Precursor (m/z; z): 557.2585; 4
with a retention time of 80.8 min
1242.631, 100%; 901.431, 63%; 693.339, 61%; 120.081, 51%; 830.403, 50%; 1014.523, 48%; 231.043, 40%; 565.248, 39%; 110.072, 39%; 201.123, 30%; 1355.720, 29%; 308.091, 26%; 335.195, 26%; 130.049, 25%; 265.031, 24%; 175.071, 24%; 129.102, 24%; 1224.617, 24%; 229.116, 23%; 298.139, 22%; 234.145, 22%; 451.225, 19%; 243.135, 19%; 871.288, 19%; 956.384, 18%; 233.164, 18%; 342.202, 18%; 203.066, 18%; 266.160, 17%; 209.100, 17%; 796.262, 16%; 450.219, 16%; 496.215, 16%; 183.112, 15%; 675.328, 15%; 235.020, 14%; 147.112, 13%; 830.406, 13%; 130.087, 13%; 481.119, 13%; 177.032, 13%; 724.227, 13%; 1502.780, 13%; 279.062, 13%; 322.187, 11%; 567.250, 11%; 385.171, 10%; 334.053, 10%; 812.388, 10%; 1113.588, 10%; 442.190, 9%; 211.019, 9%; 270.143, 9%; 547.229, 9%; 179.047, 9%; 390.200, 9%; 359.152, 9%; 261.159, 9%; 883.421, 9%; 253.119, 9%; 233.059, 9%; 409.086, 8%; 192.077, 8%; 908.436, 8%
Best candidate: DSLC(gsh)FIEVIAHKDDTSK
Certainty: 90%
Next best: none in contention
Mass error: +3.1 ppm
Share of listed intensity explained: 74%
Bond coverage: 14 of 16
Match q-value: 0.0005
Measured neutral mass: 2225.005 Da
Assignments:
immonium H: 110.072
immonium F: 120.081
y1-H2O: 129.102
y1-NH3: 130.087
y1: 147.112
a2: 175.071
internal SL-H2O: 183.112
internal SL: 201.123
b2: 203.066
internal EV: 229.116
internal FI-CO: 233.164
y2: 234.145
internal IE: 243.135
internal FI: 261.159
internal HK: 266.160
b3-H2O: 298.139
internal IAH: 322.187
y3: 335.195
internal IEV: 342.202
internal FIE: 390.200
y4: 450.219
y8(2+): 451.225
internal HKDD: 496.215
y5-H2O: 547.229
y5: 565.248
y15(3+): 675.328
y6: 693.339
b4: 724.227
y7-H2O: 812.388
y7: 830.403
b5: 871.288
y8-H2O: 883.421
y8: 901.431
y9: 1014.523
y10: 1113.588
y11-H2O: 1224.617
y11: 1242.631
y12: 1355.720
y13: 1502.780

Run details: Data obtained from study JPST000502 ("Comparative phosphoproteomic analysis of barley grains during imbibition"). The sample: organism: Hordeum vulgare; strain: Golden Promise; material: embryo; extract: phosphopeptide enrichment (HAMMOC, titania). Protein cleavage by trypsin. Data were collected on TripleTOF 5600.